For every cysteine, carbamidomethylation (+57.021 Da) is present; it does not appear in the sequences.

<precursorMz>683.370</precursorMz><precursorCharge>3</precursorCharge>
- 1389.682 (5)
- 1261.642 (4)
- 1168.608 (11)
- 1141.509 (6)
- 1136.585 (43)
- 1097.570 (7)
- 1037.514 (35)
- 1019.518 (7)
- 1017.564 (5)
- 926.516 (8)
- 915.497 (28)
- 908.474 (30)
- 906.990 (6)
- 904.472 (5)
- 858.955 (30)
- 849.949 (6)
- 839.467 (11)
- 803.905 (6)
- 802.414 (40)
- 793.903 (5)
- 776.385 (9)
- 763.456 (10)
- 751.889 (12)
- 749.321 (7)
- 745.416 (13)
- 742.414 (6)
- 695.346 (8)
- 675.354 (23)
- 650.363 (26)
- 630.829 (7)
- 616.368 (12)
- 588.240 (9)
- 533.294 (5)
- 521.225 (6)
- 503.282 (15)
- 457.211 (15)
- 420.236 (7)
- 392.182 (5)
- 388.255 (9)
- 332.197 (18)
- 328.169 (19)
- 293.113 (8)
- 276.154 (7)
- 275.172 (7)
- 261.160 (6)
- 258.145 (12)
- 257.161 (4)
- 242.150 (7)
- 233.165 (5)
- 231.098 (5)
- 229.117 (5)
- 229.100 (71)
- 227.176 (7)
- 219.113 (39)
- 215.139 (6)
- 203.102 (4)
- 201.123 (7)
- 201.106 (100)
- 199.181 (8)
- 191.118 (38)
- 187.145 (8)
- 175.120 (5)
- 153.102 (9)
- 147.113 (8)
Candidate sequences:
1. AFLLTIENELKNEKEEK | near certain
PTMs: none; Monoisotopic mass: 2047.0837 Da; Backbone bonds with an ion: 13 of 16; Source protein: Kinesin-like protein KIF20B (KIF20B, Q96Q89); Order not shown by the fragments: A1-F2, N8-E9, N12-E13
Peak assignments:
147.113,y1
187.145,LT-CO internal
191.118,a2
199.181,LL-CO internal
203.102,y3++
215.139,LT internal
219.113,b2
227.176,LL internal
233.165,FL-CO internal
258.145,y2-H2O
261.160,FL internal
276.154,y2
332.197,b3
533.294,y4
630.829,y10++
695.346,y11++
751.889,y12++
776.385,y6
793.903,y13-NH3++
802.414,y13++
849.949,y14-H2O++
858.955,y14++
904.472,y7
906.990,y15-NH3++
915.497,y15++
1017.564,y8
1389.682,y11

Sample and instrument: The sample material stems from Homo sapiens. Conditions of this sample: method: label-free. The protein sample was treated with trypsin for digestion. The spectra were recorded with HCD fragmentation.